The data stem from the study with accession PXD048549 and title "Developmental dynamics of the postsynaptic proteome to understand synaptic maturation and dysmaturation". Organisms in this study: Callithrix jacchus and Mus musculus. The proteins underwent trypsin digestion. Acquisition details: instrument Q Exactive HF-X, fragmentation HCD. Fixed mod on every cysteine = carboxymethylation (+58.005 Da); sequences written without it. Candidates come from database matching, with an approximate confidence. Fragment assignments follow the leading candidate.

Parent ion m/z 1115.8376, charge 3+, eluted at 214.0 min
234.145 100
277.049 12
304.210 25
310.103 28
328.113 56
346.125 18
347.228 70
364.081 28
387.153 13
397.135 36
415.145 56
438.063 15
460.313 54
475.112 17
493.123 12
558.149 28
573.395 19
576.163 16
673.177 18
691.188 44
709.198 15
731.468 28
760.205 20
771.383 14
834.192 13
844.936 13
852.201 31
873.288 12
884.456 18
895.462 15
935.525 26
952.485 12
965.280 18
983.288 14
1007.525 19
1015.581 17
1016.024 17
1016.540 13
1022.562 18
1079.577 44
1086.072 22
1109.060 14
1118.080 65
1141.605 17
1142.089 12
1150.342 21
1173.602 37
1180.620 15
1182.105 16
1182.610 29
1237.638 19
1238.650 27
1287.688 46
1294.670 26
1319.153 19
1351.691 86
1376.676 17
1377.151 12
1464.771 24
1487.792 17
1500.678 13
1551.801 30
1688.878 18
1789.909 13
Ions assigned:
234.15: y2
277.05: int. CD
328.11: b3-18
346.13: b3
347.23: y3
364.08: int. SCD
415.15: b4-18
438.06: int. CDC
460.31: y4
493.12: int. ESCD
573.40: y5
576.16: b5-18
691.19: b6-18
709.20: b6
731.47: y7
844.94: y18^2+
852.20: b7-18
895.46: y19^2+
935.53: y9
965.28: b8-18
983.29: b8
1007.53: y21-17^2+
1015.58: y11-64
1016.02: y21^2+
1022.56: y10
1079.58: y11
1086.07: y23-64^2+
1109.06: y23-18^2+
1118.08: y23^2+
1173.60: y24-17^2+
1180.62: y12
1182.11: y24^2+
1182.61: y24^2+ 13C
1237.64: y13
1238.65: y25^2+
1287.69: y15-64
1294.67: y14
1319.15: y26^2+
1351.69: y15
1376.68: y27^2+
1464.77: y16
1500.68: y29^2+
1551.80: y17
1688.88: y18
1789.91: y19
Leading candidate: ESESCDCLQGFQLTHSLGGGTGSGM(ox)GTLLISK
Confidence in the match: 0.99
Other contenders: none found
Error: +1.9 ppm; Matched intensity: 79%; Bonds covered: 23 of 31; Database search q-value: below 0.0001; Observed mass: 3344.491 Da; Residues the ladder does not order: E1-E3, S4-C5, G10-F11, Q12-L13, G24-M25, G26-T27, S31-K32